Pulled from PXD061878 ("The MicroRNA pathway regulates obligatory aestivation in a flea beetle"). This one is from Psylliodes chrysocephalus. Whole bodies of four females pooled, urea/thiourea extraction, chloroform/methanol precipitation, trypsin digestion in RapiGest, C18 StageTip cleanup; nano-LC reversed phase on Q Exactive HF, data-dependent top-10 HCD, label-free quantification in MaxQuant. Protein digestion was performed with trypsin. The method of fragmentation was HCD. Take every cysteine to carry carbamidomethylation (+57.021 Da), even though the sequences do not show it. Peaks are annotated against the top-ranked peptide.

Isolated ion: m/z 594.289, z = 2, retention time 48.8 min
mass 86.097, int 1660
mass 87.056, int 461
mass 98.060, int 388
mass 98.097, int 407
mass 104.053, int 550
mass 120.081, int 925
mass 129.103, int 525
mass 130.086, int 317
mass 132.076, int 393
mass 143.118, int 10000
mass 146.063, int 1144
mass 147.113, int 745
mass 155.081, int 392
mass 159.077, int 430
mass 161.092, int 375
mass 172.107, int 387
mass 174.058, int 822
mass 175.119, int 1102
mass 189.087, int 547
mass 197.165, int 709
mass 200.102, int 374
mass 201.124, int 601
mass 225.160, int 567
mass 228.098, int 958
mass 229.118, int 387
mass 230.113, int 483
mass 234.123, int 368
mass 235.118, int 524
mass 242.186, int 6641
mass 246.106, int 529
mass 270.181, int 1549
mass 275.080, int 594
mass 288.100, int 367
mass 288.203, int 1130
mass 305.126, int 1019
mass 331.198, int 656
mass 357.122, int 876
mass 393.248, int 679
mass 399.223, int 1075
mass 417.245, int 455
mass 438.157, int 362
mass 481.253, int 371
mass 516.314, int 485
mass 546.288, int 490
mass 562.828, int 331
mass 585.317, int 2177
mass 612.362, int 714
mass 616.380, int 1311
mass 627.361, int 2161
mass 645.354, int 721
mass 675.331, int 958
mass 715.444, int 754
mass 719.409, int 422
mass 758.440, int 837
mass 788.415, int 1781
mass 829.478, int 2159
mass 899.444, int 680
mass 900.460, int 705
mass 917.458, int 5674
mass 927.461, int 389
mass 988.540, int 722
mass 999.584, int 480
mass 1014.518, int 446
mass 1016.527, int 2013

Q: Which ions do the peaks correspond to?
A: 627.36 = y5 | 86.10 = imm(L/I) | 146.06 = a1 | 120.08 = imm(F) | 174.06 = b1 | 147.11 = y1 | 393.25 = y3 | 104.05 = imm(M) | 129.10 = y1-H2O | 87.06 = imm(N) | 1014.52 = y8 | 288.10 = b2 | 130.09 = y1-NH3

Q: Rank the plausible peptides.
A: (ac)-MNCLPHFVK, very strong
Likely also present: STGIALEVEIR (2+, m/z 594.34): 175.12 = y1 | 189.09 = b2 | 246.11 = b3 | 288.20 = y2 | 417.25 = y3 | 516.31 = y4 | 645.35 = y5 | 758.44 = y6 | 829.48 = y7 | 900.46 = b9 | 999.58 = y9